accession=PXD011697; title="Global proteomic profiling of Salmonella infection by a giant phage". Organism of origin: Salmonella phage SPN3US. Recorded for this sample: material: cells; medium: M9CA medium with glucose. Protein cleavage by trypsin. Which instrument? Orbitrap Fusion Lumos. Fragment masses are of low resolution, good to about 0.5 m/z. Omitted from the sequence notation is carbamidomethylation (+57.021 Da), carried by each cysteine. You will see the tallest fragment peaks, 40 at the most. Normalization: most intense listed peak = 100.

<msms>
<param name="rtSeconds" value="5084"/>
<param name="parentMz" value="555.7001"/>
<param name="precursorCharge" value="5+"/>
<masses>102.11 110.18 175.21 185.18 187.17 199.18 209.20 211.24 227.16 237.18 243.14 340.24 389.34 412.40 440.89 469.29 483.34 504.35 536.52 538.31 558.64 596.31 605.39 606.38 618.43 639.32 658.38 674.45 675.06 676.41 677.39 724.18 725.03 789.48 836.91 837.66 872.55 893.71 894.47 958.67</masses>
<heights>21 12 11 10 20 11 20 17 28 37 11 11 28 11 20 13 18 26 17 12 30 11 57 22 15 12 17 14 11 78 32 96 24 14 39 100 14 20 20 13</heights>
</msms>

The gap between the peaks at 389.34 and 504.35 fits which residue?
A gap of 115.01 fits aspartate (D), residue mass 115.03.

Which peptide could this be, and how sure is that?
1. HVITEEKPHYIVPEIEAIATDTLR	99%

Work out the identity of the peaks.
110.18 (H immonium); 175.21 (y1); 209.20 (a2); 237.18 (b2); 389.34 (y3); 504.35 (y4); 536.52 (b9++); 558.64 (b14+++); 596.31 (b15+++); 605.39 (y5); 606.38 (y5 M+1); 639.32 (b16+++); 658.38 (y6-H2O); 674.45 (b11++); 676.41 (y6); 677.39 (y6 M+1); 724.18 (b12++); 789.48 (y7); 836.91 (b14++); 893.71 (b15++)

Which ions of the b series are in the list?
b2, b9, b11, b12, b14, b15 and b16.

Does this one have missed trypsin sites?
The peptide contains none.

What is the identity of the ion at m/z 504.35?
The peak at m/z 504.35 comes from y4, that is, the last 4 residues (DTLR), charge 1+.